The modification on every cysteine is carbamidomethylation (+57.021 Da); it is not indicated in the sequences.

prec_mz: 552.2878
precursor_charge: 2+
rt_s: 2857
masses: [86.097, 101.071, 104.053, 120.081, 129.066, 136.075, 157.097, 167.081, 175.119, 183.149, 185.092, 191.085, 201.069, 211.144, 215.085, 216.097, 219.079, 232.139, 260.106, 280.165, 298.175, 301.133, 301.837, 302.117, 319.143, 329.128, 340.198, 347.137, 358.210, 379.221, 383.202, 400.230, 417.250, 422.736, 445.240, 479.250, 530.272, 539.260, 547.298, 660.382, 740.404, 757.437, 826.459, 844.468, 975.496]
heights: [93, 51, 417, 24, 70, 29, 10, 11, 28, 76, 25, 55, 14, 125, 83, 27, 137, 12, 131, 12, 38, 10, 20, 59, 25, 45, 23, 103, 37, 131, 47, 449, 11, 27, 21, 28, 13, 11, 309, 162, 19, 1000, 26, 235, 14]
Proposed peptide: GAMSPLFPAGR (secure)
PTMs: none | Precursor error: +1.5 ppm | Explained intensity: 94% | Protein match: Catalase (SMACR_06468, A0A8S8ZN54) | Protein positions: 639-649 | Taxon: Sordaria macrospora | Measured neutral mass: 1102.561 Da | Order not shown by the fragments: G1-A2, P8-A9
Annotation:
immonium L/I	86.097
a2	101.071
immonium M	104.053
immonium F	120.081
b2	129.066
int SP-CO	157.097
int SP-H2O	167.081
y1	175.119
int PL-CO	183.149
int SP	185.092
int MS-CO	191.085
int MS-H2O	201.069
int PL	211.144
int MS	219.079
y2	232.139
b3	260.106
int SPL-H2O	280.165
int SPL	298.175
a4	319.143
b4-H2O	329.128
b4	347.137
int PLF	358.210
y7++	379.221
y4-NH3	383.202
y4	400.230
y8++	422.736
int SPLF	445.240
y9-H2O++	479.250
y5-NH3	530.272
b6-H2O	539.260
y5	547.298
y6	660.382
y7-NH3	740.404
y7	757.437
y8-H2O	826.459
y8	844.468

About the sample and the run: The sample originates from Sordaria macrospora. Experimental condition: strain: R19027 (wild type); genotype: wild type; genome: PRJNA391581; material: mycelium; time: 7 days; medium: BMM liquid medium; method: trypsin digestion, pH 8. The protein sample was treated with trypsin for digestion.